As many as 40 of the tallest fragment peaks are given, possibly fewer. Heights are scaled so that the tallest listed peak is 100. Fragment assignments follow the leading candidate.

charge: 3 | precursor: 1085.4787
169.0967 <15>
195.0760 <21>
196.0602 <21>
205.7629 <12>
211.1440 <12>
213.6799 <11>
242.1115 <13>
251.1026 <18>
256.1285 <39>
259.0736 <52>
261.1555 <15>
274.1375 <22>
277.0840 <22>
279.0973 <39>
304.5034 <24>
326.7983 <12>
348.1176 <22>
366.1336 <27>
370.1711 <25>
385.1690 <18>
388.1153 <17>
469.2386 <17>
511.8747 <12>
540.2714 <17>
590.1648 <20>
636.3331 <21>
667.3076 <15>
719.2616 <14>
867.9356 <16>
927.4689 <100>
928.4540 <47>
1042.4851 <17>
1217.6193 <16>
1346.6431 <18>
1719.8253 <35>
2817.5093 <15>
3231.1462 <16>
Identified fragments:
y2+ +NK	261.1555
y5+ +FLD	636.3331
y8+ +PGH	927.4689
y9+ +D	1042.4851
b2+ +EM(ox)	277.0840
b2-H2O+	259.0736
b3-H2O+	388.1153
b5-H2O+	590.1648
internal PSG	242.1115
internal QPSG	370.1711
internal PSGQV	469.2386
Best match: EM(ox)EDSQPSGQVASFFEAEQVDPGHFLDNK
Confidence: toss-up, 60%
Alternative assignments: none in contention
Measured neutral mass: 3253.414 Da

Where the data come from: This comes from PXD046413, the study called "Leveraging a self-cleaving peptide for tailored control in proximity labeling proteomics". The sample comes from Homo sapiens. Sample conditions: material: cells; extract: streptavidin pull-down of biotinylated proteins. Peptides were generated by digestion with trypsin. The peptides were measured on Q Exactive HF. These are deconvoluted peaks, so an ion of higher charge, the precursor included, can appear at its 1+ m/z.